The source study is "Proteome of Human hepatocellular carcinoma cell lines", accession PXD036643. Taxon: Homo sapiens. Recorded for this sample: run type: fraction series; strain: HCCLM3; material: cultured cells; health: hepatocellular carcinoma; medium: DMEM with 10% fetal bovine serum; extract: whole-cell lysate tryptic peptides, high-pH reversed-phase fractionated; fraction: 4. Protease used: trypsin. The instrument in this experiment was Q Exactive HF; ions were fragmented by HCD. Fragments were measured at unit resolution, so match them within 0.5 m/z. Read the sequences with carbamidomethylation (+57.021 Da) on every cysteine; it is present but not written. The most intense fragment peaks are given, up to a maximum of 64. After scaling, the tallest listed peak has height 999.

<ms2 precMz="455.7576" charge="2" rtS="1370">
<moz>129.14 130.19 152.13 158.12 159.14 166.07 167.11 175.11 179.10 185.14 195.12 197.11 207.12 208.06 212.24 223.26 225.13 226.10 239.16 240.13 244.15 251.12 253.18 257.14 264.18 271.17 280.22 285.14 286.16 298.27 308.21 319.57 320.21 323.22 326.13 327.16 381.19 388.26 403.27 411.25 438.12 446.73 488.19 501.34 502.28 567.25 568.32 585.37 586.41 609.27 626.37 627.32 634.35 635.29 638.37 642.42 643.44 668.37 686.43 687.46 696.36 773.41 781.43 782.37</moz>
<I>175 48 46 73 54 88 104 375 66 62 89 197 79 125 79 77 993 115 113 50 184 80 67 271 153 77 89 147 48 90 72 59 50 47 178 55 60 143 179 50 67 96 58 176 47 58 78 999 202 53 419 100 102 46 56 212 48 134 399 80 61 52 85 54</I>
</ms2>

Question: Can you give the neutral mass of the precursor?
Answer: 909.501 Da = 2 × (m/z − 1.00728).

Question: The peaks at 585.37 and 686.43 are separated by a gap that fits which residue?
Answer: The separation is 101.06, consistent with threonine (T) at residue mass 101.05.

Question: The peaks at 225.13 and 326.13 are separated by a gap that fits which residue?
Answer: The difference is 101.00, which corresponds to threonine (T), residue mass 101.05.

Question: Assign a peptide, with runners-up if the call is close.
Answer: SHTPSLLR - 0.98

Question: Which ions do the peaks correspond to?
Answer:
- 158.12: y1-NH3
- 175.11: y1
- 197.11: a2
- 207.12: b2-H2O
- 225.13: b2
- 271.17: y2-NH3
- 298.27: a3
- 308.21: b3-H2O
- 326.13: b3
- 446.73: precursor-H2O++
- 568.32: y5-NH3
- 585.37: y5
- 586.41: y5 iso1
- 668.37: y6-H2O
- 686.43: y6
- 687.46: y6 iso1

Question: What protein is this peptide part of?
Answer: BH3-interacting domain death agonist (BID, P55957), residues 161 to 168.